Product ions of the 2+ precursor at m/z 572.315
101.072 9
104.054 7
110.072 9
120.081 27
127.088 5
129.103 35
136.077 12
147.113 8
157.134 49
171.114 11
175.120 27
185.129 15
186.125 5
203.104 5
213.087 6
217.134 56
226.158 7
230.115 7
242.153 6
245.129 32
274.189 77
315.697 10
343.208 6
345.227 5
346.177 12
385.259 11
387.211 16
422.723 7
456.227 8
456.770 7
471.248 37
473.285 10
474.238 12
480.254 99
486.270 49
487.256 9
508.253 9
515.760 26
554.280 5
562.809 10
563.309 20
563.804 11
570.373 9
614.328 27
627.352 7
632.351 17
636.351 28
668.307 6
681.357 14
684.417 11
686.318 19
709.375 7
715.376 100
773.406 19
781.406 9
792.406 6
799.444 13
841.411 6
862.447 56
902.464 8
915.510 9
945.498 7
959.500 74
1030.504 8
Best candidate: ALPFTQPDVR
P(correct): 99%
Chemical formula: C52H82N14O15
Calculated monoisotopic mass: 1142.6084 Da
Share of listed intensity explained: 66%
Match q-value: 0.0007
Source protein: Transcriptional regulator MraZ (mraZ, A0A8S0Y078)
Protein's organism: Acididesulfobacillus acetoxydans
Precursor neutral mass: 1142.615 Da
Labelled peaks:
101.072 9 Imm-Q
104.054 7 ?
110.072 9 ?
120.081 27 Imm-F
127.088 5 ?
129.103 35 ?
136.077 12 ?
147.113 8 ?
157.134 49 a_2
171.114 11 ?
175.120 27 y_1
185.129 15 b_2
186.125 5 ?
203.104 5 ?
213.087 6 internal-PD
217.134 56 internal-PF-CO
226.158 7 ?
230.115 7 internal-TQ
242.153 6 ?
245.129 32 internal-PF
274.189 77 y_2
315.697 10 ?
343.208 6 ?
345.227 5 ?
346.177 12 internal-PFT
385.259 11 ?
387.211 16 ?
422.723 7 y_7-H2O++
456.227 8 ?
456.770 7 ?
471.248 37 y_8-H2O++
473.285 10 ?
474.238 12 internal-PFTQ
480.254 99 y_8++
486.270 49 y_4
487.256 9 ?
508.253 9 ?
515.760 26 ?
554.280 5 ?
562.809 10 ?
563.309 20 precursor-H2O++
563.804 11 precursor-NH3++
570.373 9 ?
614.328 27 y_5
627.352 7 ?
632.351 17 ?
636.351 28 ?
668.307 6 ?
681.357 14 ?
684.417 11 ?
686.318 19 internal-PFTQPD
709.375 7 ?
715.376 100 y_6
773.406 19 ?
781.406 9 ?
792.406 6 ?
799.444 13 ?
841.411 6 ?
862.447 56 y_7
902.464 8 ?
915.510 9 ?
945.498 7 ?
959.500 74 y_8
1030.504 8 ?

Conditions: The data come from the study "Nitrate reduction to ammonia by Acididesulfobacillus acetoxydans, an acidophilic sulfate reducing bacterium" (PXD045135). Sample from Acididesulfobacillus acetoxydans. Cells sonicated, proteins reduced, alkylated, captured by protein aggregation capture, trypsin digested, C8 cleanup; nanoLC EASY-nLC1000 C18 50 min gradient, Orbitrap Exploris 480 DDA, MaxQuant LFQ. Sample details: strain: DSM 29876; material: cells; medium: anoxic basal medium with glycerol and yeast extract; time: mid-exponential phase; treatment: sulfate as electron acceptor (20 mM sulfate). The sample was digested using trypsin. Instrument: Orbitrap Exploris 480; fragmentation: HCD.